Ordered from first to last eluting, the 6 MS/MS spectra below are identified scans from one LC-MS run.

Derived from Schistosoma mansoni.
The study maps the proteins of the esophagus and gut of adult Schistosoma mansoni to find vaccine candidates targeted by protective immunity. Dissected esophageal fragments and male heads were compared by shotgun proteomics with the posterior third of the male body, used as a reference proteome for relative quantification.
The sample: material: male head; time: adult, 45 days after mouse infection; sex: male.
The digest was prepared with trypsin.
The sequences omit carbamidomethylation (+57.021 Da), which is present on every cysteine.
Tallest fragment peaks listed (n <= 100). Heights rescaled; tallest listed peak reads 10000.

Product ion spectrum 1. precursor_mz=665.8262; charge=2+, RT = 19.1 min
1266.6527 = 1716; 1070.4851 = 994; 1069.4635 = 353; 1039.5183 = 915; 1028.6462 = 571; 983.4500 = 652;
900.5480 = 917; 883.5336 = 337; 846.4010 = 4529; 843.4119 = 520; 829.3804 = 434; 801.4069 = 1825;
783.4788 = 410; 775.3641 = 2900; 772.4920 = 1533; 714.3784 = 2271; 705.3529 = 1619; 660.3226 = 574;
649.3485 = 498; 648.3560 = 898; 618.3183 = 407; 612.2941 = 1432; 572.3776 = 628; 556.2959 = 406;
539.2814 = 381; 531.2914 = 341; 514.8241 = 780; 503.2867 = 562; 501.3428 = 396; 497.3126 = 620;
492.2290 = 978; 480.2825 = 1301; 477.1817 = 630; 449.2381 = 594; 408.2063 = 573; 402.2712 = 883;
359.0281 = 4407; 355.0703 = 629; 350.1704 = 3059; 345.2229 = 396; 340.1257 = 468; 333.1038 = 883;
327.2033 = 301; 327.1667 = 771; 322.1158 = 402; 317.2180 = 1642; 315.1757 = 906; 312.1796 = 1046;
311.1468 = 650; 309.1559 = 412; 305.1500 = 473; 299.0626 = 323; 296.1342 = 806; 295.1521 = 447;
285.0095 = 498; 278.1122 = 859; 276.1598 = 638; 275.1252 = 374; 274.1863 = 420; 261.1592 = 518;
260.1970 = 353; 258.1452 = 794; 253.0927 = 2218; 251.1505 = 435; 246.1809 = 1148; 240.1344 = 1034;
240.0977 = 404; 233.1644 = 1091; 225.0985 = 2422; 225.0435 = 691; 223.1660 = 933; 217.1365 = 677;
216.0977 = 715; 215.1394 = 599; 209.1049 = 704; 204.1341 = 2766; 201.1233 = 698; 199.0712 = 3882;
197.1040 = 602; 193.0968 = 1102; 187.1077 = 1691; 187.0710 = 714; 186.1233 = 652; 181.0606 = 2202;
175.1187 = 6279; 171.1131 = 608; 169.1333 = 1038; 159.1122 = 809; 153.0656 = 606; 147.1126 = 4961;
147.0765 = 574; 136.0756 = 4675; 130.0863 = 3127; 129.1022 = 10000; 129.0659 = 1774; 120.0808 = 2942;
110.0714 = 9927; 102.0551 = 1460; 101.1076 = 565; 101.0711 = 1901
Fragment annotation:
175.1187  y1
312.1796  y2
449.2381  y3
612.2941  y4
775.3641  y5
846.4010  y6
983.4500  y7
492.2290  y7(2+)
1070.4851  y8
261.1592  b2
556.2959  b5
295.1521  y2-NH3
829.3804  y6-NH3
233.1644  a2
296.1342  int(SHA)
110.0714  immonium H
120.0808  immonium F
136.0756  immonium Y
Peptide: IFSHAYYHHR (secure)
Matched intensity: 30%

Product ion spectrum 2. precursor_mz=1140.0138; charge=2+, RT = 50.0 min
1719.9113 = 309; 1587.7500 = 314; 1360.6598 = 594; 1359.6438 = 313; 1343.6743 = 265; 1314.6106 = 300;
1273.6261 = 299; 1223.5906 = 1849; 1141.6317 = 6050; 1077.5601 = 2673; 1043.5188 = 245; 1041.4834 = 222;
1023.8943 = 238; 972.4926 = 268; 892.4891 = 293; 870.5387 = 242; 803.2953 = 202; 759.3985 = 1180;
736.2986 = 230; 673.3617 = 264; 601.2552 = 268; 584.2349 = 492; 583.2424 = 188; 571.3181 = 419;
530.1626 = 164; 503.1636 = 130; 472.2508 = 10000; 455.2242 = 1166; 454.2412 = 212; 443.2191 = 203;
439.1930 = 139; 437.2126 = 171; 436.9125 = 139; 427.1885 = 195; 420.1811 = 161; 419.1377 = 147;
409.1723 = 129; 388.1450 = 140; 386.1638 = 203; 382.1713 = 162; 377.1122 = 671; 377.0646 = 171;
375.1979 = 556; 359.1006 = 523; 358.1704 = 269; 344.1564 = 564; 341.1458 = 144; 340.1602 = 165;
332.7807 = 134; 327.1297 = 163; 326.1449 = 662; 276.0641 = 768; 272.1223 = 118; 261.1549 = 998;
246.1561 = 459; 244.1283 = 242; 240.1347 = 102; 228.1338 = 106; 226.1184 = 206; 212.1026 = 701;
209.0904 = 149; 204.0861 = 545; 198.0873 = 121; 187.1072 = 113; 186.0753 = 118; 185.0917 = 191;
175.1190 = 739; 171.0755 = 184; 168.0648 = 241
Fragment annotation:
261.1549  y2
375.1979  y3
472.2508  y4
571.3181  y5
759.3985  y7
1359.6438  y13
276.0641  b2
377.1122  b3
244.1283  y2-NH3
358.1704  y3-NH3
454.2412  y4-H2O
455.2242  y4-NH3
359.1006  b3-H2O
803.2953  b9-H2O
187.1072  int(VS)
212.1026  int(PN)
228.1338  int(GAV)
326.1449  int(PNN)
388.1450  int(SGQD)
Peptide: CDTTSGAGAVSGQDNVSTVPNNK (probable)
Matched intensity: 47%

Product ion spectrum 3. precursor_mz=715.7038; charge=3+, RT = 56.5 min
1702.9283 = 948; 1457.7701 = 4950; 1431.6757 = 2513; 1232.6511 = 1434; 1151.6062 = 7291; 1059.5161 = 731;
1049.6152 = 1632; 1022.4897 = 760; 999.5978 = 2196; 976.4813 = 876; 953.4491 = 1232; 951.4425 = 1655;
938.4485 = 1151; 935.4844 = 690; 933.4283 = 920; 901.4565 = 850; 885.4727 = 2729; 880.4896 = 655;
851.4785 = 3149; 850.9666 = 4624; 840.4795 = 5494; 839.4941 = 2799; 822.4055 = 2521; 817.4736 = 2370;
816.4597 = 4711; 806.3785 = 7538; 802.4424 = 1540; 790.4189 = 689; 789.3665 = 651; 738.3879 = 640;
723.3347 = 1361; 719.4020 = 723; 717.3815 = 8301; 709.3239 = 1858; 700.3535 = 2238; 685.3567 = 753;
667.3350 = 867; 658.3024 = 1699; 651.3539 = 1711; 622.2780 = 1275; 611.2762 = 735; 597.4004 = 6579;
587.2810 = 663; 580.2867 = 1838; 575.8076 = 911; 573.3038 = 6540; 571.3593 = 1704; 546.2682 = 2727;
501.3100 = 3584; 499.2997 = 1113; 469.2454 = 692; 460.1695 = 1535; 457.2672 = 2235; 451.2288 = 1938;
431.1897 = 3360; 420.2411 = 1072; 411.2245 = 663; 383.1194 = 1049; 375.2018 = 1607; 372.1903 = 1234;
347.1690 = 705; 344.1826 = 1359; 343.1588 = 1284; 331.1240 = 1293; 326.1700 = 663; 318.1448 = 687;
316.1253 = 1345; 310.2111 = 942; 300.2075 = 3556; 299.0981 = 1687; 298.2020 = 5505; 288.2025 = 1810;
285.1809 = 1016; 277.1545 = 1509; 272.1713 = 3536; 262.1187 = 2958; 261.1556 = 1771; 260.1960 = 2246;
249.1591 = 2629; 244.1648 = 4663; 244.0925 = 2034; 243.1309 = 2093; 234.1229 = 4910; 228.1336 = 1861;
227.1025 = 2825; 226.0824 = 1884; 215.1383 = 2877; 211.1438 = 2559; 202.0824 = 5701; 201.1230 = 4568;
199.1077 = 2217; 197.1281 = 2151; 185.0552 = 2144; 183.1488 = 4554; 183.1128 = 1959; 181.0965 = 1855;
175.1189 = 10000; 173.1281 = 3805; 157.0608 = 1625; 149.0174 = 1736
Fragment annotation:
244.1648  y2
719.4020  y6
816.4597  y7
802.4424  y14(2+)
850.9666  y15(2+)
202.0824  b2
316.1253  b3
185.0552  b2-NH3
299.0981  b3-NH3
Peptide: SNNEPPLSTFNKPPYSKPK (probable)
Matched intensity: 11%

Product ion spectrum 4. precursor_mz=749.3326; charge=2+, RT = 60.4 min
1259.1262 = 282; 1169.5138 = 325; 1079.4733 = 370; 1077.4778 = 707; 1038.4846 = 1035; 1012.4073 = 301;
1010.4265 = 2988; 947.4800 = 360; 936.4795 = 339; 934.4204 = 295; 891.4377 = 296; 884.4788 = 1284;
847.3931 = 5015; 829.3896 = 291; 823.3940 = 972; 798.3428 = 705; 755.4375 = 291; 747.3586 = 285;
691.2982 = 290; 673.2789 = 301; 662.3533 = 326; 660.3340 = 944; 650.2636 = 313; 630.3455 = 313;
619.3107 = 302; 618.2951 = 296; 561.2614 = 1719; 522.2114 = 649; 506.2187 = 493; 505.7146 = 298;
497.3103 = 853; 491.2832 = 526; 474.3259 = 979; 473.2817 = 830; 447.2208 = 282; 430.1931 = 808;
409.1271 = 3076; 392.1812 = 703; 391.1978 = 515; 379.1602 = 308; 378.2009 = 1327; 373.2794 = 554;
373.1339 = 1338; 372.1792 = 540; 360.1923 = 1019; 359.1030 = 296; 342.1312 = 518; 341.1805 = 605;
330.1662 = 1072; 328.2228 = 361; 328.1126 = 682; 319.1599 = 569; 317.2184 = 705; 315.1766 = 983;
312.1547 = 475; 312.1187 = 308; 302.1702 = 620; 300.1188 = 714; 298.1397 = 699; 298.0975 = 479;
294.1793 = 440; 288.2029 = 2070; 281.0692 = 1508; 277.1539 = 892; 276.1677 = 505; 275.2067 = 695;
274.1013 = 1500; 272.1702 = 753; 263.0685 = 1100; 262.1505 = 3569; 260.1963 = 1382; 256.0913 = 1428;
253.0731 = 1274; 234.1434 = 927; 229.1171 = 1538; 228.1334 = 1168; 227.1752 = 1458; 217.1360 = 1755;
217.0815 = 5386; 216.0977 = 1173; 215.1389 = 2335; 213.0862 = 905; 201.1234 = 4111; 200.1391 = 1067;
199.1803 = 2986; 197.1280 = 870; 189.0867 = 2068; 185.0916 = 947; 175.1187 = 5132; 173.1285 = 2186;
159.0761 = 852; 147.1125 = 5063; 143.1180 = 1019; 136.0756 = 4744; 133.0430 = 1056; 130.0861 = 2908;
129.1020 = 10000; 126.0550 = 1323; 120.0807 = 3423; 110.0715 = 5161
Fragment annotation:
147.1125  y1
294.1793  y2
798.3428  y6
1010.4265  y8
505.7146  y8(2+)
274.1013  b3
129.1020  y1-H2O
130.0861  y1-NH3
276.1677  y2-H2O
277.1539  y2-NH3
256.0913  b3-H2O
159.0761  a2
120.0807  immonium F
133.0430  immonium C(cam)
Peptide: ADSLTPDECSQFK (probable)
Matched intensity: 24%

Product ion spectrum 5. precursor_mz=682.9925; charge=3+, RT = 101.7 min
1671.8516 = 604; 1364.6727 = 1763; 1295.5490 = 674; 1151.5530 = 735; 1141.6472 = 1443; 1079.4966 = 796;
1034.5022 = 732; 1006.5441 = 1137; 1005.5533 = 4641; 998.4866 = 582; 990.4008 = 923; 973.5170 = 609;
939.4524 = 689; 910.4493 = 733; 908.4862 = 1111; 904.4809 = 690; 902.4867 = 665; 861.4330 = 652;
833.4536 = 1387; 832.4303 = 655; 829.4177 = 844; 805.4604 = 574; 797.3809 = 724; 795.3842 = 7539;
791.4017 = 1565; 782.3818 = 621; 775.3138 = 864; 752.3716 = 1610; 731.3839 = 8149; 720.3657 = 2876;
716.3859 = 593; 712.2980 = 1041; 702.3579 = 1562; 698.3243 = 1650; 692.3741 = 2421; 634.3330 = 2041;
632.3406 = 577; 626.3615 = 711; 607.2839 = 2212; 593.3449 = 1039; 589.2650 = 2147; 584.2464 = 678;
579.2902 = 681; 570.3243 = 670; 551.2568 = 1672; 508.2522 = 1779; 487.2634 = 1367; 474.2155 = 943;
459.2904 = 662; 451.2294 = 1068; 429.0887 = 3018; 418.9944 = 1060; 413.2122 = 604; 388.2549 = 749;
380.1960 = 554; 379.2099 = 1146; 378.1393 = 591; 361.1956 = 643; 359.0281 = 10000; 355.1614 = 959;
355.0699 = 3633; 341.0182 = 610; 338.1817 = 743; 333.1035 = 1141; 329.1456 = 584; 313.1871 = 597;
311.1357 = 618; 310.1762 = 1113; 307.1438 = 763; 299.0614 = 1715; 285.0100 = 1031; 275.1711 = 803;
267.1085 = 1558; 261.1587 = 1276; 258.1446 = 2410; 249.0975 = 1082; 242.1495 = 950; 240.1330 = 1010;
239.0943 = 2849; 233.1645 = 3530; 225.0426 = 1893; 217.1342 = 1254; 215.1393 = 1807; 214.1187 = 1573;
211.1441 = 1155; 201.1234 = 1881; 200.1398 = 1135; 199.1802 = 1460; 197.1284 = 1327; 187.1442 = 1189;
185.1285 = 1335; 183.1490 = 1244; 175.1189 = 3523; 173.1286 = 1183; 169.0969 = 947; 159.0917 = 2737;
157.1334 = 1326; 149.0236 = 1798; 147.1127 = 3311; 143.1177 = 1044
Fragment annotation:
175.1189  y1
551.2568  y4
698.3243  y5
795.3842  y6
211.1441  b2
607.2839  b6
720.3657  b7
833.4536  b8
904.4809  b9
1151.5530  b11
634.3330  y5-CH4SO
731.3839  y6-CH4SO
832.4303  y7-CH4SO
1079.4966  y9-CH4SO
589.2650  b6-H2O
702.3579  b7-H2O
973.5170  b10-H2O
487.2634  b10-H2O(2+)
183.1490  a2
579.2902  a6
692.3741  a7
805.4604  a8
Peptide: LPDGHSIIASCTPFTM(ox)QR (secure)
Matched intensity: 30%

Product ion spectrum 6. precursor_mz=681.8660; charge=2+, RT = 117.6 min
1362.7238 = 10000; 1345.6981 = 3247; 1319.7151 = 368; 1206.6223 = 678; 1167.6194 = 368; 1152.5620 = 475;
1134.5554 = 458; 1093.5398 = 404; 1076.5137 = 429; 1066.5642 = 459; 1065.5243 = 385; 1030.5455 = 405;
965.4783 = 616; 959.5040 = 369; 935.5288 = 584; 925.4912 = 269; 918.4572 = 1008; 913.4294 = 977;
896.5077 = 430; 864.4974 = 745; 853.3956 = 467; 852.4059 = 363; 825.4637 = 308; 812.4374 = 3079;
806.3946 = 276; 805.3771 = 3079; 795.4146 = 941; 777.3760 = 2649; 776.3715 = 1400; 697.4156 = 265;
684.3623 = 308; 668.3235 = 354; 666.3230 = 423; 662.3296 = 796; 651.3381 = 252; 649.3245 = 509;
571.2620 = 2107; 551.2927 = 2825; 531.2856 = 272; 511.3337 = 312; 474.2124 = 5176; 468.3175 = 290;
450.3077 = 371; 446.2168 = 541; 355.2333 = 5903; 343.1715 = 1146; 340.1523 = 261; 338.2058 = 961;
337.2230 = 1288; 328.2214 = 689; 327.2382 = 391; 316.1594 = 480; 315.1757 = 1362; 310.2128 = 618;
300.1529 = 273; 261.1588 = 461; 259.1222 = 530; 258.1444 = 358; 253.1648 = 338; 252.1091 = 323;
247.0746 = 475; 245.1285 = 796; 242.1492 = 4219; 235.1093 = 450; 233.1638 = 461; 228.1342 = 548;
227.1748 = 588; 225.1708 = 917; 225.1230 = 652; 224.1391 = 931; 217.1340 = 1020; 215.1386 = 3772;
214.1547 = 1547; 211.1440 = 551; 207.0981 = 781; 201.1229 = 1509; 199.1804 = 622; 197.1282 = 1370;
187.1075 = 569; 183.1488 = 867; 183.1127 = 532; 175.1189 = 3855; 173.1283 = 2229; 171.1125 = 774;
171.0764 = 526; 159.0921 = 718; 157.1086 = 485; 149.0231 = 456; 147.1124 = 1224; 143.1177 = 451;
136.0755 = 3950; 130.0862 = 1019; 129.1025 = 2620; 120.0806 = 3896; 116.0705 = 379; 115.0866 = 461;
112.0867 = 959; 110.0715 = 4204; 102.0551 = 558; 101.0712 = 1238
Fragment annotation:
175.1189  y1
551.2927  y5
666.3230  y6
852.4059  y7
965.4783  y8
1093.5398  y9
1206.6223  y10
511.3337  b4
697.4156  b5
812.4374  b6
959.5040  b7
1030.5455  b8
157.1086  y1-H2O
315.1757  y3-H2O
316.1594  y3-NH3
1076.5137  y9-NH3
253.1648  b2-NH3
795.4146  b6-NH3
1362.7238  precursor
101.0712  immonium Q
112.0867  immonium R-NH3
120.0806  immonium F
159.0921  immonium W
Peptide: RLQLWDFATGR (secure)
Matched intensity: 29%